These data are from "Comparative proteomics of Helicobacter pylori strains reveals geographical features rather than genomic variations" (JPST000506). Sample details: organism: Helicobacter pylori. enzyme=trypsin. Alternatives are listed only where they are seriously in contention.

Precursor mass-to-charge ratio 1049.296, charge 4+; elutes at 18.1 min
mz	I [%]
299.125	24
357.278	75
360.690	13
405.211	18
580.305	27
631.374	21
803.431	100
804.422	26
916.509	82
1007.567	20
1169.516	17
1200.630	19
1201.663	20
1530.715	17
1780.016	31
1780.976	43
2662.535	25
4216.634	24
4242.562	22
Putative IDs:
- VVGETIYLTAIQEDSHIIAPASTPIDEEGDILGDLIETR: 45%
- VVGETIYLTAIQEDSHIIAPASTPIDEEGNILGDLIETR picked at isotope +1: 5%
- IVGETIYLTAIQEDSHVIAPASTPIDEEGNILGDLIETR picked at isotope +1: 5%
- something unlisted: 45%
More than one sequence is compatible with the scan.
Marked peaks under the best match:
405.211  y3
631.374  y5
803.431  y7
916.509  y8
1201.663  y11